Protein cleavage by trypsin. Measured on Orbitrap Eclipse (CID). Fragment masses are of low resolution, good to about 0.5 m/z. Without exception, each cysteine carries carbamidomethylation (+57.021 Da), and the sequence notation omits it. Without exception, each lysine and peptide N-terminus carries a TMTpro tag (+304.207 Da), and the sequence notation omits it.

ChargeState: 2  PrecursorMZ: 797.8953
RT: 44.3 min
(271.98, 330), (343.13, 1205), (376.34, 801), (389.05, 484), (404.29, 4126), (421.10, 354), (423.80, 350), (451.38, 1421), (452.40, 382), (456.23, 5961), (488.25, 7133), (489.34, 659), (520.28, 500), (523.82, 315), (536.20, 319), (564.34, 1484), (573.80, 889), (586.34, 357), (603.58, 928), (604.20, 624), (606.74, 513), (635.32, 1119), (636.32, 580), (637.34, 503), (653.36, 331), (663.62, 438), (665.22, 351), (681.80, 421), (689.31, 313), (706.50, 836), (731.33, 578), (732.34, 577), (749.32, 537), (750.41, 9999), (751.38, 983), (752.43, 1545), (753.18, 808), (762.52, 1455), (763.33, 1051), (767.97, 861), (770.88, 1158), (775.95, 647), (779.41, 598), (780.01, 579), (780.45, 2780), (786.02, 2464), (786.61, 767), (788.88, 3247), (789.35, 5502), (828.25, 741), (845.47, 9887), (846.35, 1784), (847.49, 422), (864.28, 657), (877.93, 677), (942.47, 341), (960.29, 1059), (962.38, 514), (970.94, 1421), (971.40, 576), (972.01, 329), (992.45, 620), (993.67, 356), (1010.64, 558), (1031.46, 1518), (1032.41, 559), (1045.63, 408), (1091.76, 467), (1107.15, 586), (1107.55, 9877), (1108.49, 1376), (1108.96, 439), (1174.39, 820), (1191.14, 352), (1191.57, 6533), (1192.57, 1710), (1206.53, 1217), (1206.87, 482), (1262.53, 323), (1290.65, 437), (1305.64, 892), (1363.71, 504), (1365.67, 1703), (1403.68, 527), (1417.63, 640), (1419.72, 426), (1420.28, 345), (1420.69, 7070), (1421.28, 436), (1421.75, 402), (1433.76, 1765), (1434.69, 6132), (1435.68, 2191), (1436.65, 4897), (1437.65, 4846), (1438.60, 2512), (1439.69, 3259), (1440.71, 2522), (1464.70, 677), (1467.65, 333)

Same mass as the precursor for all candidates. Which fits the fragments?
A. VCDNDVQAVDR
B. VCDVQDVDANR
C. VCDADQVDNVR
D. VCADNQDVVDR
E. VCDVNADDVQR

D, peptide VCADNQDVVDR.

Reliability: firm, 99%
Marked peaks:
376.34 a1
404.29 b1
488.25 y4
489.34 y4 M+1
564.34 b2
586.34 y5-NH3
635.32 b3
636.32 b3 M+1
731.33 y6
750.41 b4
751.38 b4 M+1
789.35 precursor-H2O²⁺
845.47 y7
846.35 y7 M+1
942.47 y8-H2O
992.45 b6
1031.46 y9
1032.41 y9 M+1
1107.55 b7
1108.49 b7 M+1
1191.57 y10
1192.57 y10 M+1
1206.53 b8
1305.64 b9
1403.68 b10-NH3
1420.69 b10